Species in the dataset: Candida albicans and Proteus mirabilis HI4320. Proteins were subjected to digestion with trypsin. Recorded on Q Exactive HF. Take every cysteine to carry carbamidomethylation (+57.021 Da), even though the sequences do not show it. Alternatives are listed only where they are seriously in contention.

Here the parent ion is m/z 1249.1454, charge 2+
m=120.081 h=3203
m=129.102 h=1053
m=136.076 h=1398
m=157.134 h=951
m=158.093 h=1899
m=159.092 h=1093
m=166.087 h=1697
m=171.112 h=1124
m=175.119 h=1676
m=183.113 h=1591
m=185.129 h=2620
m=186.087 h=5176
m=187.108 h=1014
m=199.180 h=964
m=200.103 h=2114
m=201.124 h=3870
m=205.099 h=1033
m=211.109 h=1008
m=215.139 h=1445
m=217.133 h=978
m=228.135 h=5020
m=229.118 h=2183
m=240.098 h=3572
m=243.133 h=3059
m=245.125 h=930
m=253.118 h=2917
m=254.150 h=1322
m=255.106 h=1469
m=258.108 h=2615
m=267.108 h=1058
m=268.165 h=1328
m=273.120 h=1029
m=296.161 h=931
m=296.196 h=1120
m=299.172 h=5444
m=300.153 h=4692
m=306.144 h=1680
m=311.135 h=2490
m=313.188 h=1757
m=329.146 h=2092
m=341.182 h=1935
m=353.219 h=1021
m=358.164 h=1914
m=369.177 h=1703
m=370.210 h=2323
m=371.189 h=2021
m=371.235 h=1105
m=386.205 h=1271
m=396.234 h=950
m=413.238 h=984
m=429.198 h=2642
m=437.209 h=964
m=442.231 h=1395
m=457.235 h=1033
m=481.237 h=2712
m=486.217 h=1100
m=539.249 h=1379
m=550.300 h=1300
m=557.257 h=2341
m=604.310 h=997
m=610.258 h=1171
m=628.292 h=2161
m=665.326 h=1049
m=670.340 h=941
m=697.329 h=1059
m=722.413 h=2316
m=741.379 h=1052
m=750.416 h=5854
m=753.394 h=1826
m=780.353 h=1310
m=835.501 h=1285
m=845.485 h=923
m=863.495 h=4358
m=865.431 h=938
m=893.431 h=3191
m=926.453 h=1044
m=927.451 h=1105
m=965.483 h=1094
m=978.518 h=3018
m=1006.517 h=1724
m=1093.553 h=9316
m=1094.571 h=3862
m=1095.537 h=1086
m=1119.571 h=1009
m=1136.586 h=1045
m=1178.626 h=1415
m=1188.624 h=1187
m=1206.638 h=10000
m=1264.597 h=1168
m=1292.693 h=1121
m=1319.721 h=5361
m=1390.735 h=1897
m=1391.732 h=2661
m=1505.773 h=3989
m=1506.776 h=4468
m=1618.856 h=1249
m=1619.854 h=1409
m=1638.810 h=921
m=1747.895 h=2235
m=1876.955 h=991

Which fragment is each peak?
* 166.087 = y1 +F
* 253.118 = y2 +S
* 201.124 = b2 +LS
* 371.235 = b4 +IG
* 750.416 = b7 +IEH
* 863.495 = b8 +I
* 978.518 = b9 +D
* 1093.553 = b10 +D
* 1206.638 = b11 +I
* 1319.721 = b12 +I
* 1390.735 = b13 +A
* 1505.773 = b14 +D
* 753.394 = b14 2+
* 1618.856 = b15 +L
* 1747.895 = b16 +E
* 306.144 = y3-H2O
* 604.310 = y6-H2O
* 183.113 = b2-H2O
* 296.196 = b3-H2O
* 353.219 = b4-H2O
* 845.485 = b8-H2O
* 1188.624 = b11-H2O
* 965.483 = b18-NH3 2+
* 835.501 = a8
* 255.106 = int NAS-H2O
* 273.120 = int NAS
* 299.172 = int ALN
* 300.153 = int GIE
* 311.135 = int EQA-H2O
* 313.188 = int QAL
* 329.146 = int EQA
* 358.164 = int DLE
* 370.210 = int ALNA
* 371.189 = int LEQ
* 386.205 = int LNAS
* 413.238 = int IGIE
* 429.198 = int ADLE
* 442.231 = int LEQA
* 486.217 = int DLEQ
* 120.081 = imm F
* 1391.732 = b13 13C
* 1506.776 = b14 13C
* 1619.854 = b15 13C

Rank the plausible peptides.
LSIGIEHIDDIIADLEQALNASF (confident, 99%)

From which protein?
O-succinylhomoserine sulfhydrylase (AM402_03995, A0AAJ0YD91, Proteus mirabilis), residues 402 to 424; it is shared, with other genes numbering 2.